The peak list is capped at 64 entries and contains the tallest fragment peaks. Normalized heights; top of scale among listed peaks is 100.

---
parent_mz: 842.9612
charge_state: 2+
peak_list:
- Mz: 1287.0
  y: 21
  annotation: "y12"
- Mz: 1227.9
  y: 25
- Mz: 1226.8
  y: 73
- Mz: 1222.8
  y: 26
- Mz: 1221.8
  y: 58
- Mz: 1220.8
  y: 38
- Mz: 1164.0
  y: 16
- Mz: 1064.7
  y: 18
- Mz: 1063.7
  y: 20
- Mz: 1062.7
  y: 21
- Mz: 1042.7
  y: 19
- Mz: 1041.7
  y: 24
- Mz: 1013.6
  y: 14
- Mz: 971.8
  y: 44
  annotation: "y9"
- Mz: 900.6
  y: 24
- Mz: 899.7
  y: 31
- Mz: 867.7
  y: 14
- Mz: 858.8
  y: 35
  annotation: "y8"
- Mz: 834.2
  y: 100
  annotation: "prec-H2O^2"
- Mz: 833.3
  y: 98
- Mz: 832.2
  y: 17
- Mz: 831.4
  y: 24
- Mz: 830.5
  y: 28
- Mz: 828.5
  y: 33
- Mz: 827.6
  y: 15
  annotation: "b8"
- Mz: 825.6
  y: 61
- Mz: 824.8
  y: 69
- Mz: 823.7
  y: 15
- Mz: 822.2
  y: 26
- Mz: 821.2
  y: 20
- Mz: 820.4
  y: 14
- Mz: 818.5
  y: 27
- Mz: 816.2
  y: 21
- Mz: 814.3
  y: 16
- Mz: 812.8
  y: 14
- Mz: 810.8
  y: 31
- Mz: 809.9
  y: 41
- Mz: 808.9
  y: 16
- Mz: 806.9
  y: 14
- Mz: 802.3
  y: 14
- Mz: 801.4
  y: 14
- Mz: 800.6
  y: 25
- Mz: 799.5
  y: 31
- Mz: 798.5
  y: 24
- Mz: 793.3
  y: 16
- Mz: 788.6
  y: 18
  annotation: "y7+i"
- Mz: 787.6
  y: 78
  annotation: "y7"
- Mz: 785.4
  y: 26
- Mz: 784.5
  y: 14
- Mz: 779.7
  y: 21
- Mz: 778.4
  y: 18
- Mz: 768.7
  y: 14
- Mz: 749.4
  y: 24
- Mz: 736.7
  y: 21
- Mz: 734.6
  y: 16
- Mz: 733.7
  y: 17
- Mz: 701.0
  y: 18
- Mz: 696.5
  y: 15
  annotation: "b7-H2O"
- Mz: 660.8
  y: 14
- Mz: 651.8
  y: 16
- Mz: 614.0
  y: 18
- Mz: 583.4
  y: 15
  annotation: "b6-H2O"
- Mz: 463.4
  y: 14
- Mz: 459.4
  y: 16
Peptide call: ELGVSDILAPSNVDKK
P(correct): 90%
Theoretical neutral mass: 1683.9043 Da | Mass error: +2.1 ppm | From protein: 6-phosphogluconate dehydrogenase, decarboxylating (SELMODRAFT_168478, D8R545) | Precursor neutral mass: 1683.908 Da

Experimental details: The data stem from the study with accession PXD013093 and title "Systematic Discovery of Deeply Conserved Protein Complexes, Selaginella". Taxonomy: Selaginella moellendorffii. The sample: run type: fraction series; material: green tissue; extract: native protein extract, size exclusion chromatography; fraction: SEC fraction 23. Digestion: trypsin. Spectra from Orbitrap Fusion Lumos. Fragment m/z values are accurate only to about 0.5.